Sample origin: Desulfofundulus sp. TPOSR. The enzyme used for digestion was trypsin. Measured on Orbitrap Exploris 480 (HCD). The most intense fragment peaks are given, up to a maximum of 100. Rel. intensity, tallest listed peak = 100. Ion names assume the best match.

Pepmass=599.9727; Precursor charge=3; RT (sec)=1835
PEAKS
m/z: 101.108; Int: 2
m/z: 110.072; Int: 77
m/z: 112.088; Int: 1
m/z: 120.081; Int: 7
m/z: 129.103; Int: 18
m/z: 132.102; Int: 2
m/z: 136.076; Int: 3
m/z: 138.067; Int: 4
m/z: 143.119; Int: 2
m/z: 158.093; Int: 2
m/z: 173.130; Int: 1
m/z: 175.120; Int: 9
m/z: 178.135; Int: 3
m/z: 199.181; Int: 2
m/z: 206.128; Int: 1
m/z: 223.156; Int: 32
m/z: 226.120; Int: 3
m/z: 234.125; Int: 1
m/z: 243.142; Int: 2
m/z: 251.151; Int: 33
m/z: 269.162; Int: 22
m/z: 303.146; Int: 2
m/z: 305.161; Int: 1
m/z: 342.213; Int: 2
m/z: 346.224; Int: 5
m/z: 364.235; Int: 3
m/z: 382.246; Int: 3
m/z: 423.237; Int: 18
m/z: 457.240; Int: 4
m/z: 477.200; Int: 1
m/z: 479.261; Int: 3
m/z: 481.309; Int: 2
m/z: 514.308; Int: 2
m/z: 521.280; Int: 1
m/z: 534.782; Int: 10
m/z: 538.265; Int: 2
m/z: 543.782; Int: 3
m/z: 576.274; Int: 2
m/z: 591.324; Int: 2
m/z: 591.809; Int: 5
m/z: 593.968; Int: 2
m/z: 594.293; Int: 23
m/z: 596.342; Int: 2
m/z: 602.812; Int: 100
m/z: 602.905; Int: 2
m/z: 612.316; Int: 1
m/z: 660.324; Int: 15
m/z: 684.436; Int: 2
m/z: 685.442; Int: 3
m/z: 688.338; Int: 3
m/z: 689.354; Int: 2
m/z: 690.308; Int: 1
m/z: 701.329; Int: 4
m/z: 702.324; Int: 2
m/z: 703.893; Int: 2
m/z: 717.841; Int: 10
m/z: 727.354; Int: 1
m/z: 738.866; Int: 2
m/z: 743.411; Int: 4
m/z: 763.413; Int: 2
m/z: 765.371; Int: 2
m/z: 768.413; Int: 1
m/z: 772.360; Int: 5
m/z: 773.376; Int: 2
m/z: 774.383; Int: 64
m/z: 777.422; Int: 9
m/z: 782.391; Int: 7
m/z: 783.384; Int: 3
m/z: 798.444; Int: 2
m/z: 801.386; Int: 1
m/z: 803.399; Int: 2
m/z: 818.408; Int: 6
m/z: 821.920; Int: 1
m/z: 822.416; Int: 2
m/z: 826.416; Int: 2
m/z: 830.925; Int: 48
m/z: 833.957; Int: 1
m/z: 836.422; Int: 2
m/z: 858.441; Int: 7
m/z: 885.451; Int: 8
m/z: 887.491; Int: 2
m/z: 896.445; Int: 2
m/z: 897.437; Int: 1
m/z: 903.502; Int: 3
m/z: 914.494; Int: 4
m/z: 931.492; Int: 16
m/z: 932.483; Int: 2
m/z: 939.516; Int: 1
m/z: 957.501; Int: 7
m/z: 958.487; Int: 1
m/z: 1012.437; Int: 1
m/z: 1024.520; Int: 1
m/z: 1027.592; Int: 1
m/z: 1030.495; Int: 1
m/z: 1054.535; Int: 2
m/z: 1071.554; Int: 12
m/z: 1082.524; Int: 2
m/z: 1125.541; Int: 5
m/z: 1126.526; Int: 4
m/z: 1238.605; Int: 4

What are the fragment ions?
110.07: imm. H | 112.09: imm. R-NH3 | 120.08: imm. F | 136.08: imm. Y | 158.09: y1-NH3 | 175.12: y1 | 223.16: a2 | 251.15: b2 | 305.16: y2-NH3 | 346.22: b3-H2O | 364.24: b3 | 423.24: y3 | 479.26: b4 | 521.28: y8++ | 538.27: y4 | 593.97: p-H2O+++ | 594.29: b5 | 602.81: y9++ | 660.32: y10++ | 688.34: b11++ | 701.33: y5 | 717.84: y11++ | 738.87: b12++ | 765.37: y12-H2O++ | 772.36: y6 | 774.38: y12++ | 803.40: b13-H2O++ | 821.92: y13-H2O++ | 822.42: y13-NH3++ | 830.93: y13++ | 885.45: y7 | 1024.52: y8-NH3

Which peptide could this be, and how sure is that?
1. HLIDDYRLAYDTFR, confident

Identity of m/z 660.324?
The ion y10++ accounts for m/z 660.324: the last 10 residues (DYRLAYDTFR), charge 2+.

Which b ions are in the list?
b2, b3, b4, b5, b11 and b12.